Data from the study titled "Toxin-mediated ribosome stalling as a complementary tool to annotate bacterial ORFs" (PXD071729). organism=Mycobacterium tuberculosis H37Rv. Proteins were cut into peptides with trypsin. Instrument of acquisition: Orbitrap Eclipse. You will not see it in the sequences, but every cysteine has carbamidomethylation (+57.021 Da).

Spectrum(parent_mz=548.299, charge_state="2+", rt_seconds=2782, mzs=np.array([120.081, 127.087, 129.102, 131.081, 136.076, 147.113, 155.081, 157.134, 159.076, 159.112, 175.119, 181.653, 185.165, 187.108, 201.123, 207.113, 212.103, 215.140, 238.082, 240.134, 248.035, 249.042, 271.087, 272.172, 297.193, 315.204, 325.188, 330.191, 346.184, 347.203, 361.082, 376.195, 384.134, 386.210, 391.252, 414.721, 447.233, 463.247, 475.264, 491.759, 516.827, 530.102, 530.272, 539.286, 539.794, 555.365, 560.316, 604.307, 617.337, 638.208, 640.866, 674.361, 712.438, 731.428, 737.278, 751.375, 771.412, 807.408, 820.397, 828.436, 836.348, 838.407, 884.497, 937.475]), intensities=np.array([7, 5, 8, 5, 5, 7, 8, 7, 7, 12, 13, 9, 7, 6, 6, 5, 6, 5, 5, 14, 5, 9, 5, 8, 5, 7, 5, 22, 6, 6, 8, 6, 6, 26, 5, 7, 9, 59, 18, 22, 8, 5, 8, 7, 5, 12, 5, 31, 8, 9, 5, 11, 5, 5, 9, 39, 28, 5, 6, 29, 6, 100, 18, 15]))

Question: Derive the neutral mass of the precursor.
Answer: 1094.583 Da, calculated as (m/z − 1.00728) × 2.

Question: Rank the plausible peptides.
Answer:
1. LGPGPGGLASNR - secure

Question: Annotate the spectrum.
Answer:
175.119,y1
212.103,internal GPG
297.193,a4
325.188,b4
376.195,y3
386.210,y8++
414.721,y9++
447.233,y4
463.247,y10++
491.759,y11++
560.316,y5
617.337,y6
674.361,y7
771.412,y8
828.436,y9
Likely also present: ASVSFEQATR (2+), giving b2 159.076, y3 347.203, y4 475.264, y5 604.307, y6 751.375, y7 838.407, y8 937.475